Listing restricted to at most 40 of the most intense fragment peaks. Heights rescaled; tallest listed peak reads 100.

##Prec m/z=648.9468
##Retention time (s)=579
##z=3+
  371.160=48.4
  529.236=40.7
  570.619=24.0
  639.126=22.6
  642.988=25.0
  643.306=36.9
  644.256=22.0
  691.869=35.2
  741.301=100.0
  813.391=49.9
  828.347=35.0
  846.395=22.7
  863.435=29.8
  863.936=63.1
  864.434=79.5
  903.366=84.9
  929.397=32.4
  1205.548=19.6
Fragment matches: {"y4": 529.236, "y5 +D": 644.256, "y6 +P": 741.301, "y6 2+": 371.160, "y7 +S": 828.347, "y8 +T": 929.397, "b9": 903.366}
Proposed peptides: {"TGYHSQDGGITSPDGHC[Carbamidomethyl]R": "probable, 90%"}
Modified residues: carbamidomethylation on C17 | Molecular formula: C78H117N27O30S | Calculated monoisotopic mass: 1943.8180 Da | Precursor mass error: +0.3 ppm | Intensity explained: 47% | Cleavages seen: 6 of 17 | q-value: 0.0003 | Taxon: Myxococcus xanthus | Precursor neutral mass: 1943.819 Da

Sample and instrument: The biological source of the sample is Myxococcus xanthus DK 1622. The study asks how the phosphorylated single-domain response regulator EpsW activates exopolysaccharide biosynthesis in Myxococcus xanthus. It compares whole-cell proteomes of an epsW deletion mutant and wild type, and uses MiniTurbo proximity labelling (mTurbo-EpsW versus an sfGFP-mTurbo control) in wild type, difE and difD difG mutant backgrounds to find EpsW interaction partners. Sample conditions: strain: DK1622 background; material: cells. Cleaved with trypsin. The instrument in this experiment was Orbitrap Exploris 480; ions were fragmented by HCD.